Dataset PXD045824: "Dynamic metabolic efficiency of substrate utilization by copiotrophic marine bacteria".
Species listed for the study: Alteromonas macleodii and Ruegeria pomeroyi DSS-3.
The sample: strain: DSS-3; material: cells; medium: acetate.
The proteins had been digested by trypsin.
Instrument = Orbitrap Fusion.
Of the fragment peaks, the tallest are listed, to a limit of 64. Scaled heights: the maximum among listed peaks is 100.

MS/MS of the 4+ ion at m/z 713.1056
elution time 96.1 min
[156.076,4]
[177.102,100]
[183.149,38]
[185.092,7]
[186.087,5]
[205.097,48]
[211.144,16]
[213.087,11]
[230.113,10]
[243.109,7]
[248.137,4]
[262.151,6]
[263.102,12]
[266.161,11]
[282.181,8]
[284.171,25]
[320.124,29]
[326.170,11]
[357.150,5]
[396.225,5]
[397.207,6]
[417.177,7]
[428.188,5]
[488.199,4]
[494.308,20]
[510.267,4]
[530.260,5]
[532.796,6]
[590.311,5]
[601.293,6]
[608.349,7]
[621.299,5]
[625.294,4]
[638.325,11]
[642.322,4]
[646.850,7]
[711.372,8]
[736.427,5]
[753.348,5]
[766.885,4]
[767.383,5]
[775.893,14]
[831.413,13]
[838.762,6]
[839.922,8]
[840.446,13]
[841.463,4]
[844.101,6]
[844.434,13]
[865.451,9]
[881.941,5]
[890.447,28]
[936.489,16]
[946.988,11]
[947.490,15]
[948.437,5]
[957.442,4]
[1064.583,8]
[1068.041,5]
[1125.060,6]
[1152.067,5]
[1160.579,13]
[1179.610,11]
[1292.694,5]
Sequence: GFDPIANNQLTQEEIDKAEQNPLHK
Conf.: 99%
Molecular formula: C123H193N35O43; Precursor error: -2.1 ppm; Bond coverage: 19 of 24; Observed mass: 2848.393 Da; Stretches of unproven order: G1-F2, N8-Q9, E19-Q20, P22-L23, H24-K25
Fragment annotation:
284.171,y2
494.308,y4
608.349,y5
865.451,y7
936.489,y8
1064.583,y9
532.796,y9++
1179.610,y10
590.311,y10++
1292.694,y11
646.850,y11++
711.372,y12++
775.893,y13++
839.922,y14++
890.447,y15++
946.988,y16++
1068.041,y18++
1125.060,y19++
1160.579,y20++
844.101,y22+++
205.097,b2
320.124,b3
417.177,b4
530.260,b5
601.293,b6
957.442,b9
266.161,y2-H2O
766.885,y13-H2O++
767.383,y13-NH3++
831.413,y14-NH3++
881.941,y15-NH3++
1152.067,y20-NH3++
177.102,a2
183.149,int(PI-CO)
185.092,int(DP-CO)
186.087,int(AN)
211.144,int(PI)
213.087,int(DP)
230.113,int(TQ)
243.109,int(NQ)
263.102,int(FD)
282.181,int(PIA)
326.170,int(DPI)
357.150,int(NNQ)
396.225,int(PIAN)
397.207,int(DPIA)
428.188,int(ANNQ)
488.199,int(TQEE)
510.267,int(PIANN)
638.325,int(PIANNQ)
844.434,y22+++ iso1
947.490,y16++ iso1